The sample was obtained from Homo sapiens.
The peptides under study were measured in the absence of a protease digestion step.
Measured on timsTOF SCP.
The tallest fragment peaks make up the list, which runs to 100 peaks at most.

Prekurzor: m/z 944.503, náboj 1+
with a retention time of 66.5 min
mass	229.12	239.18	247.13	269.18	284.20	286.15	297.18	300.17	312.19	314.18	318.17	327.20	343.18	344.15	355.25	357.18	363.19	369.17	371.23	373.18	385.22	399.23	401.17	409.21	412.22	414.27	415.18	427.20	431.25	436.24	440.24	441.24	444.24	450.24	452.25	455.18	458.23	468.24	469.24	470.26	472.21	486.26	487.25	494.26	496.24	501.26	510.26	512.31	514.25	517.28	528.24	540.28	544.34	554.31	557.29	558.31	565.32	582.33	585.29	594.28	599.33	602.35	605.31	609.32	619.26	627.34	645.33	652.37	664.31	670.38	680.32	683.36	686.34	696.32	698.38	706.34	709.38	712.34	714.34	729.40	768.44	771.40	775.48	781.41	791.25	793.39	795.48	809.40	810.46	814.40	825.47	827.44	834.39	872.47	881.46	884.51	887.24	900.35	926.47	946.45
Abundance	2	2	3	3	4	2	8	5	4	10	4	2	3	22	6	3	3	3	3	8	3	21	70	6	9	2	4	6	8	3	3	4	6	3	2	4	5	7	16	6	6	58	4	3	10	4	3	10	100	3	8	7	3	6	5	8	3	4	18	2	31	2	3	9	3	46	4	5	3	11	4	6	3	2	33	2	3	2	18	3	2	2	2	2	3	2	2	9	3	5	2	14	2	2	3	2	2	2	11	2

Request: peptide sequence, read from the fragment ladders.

Precursor m/z 944.503 at 1+ works out to 943.496 Da neutral mass.

The y ladder begins at 19.018 (water plus a proton) and is read from the C-terminus:
y2 247.13: +228.11 = a mass that would fit D + L/I, or E + V, or M + P
y3 318.17: +71.04 = A
y4 431.25: +113.08 = L/I
y5 544.34: +113.09 = L/I
Difference between MH+ and the last y ion: 400.16 = an unread stretch

b series | from N-terminus | start H+ (1.007):
b2 229.12: +228.11 = a mass that would fit D + L/I, or E + V, or M + P
b3 344.15: +115.03 = D
b4 401.17: +57.02 = G
b5 514.25: +113.08 = L/I
b6 627.34: +113.09 = L/I
b7 698.38: +71.04 = A
b8 827.44: +129.06 = E
End of the b ladder to MH+ - H2O: 99.05 = V

Reading, N- to C-terminus: {228.11}DGLLAEV (unresolved stretches are given as masses). L = Leu or Ile.

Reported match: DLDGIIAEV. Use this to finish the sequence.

DL weighs 228.111, for the gap of 228.11.
The peptide's calculated mass is 943.486 Da.

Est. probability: 99%
Peak identities: 229.12 [b2] | 247.13 [y2] | 284.20 [GII internal] | 286.15 [LDG internal] | 314.18 [IAE internal] | 318.17 [y3] | 344.15 [b3] | 373.18 [a4] | 399.23 [LDGI internal] | 401.17 [b4] | 431.25 [y4] | 486.26 [a5] | 487.25 [a5 13C] | 496.24 [b5-H2O] | 514.25 [b5] | 544.34 [y5] | 609.32 [b6-H2O] | 627.34 [b6] | 670.38 [a7] | 698.38 [b7] | 809.40 [b8-H2O] | 827.44 [b8]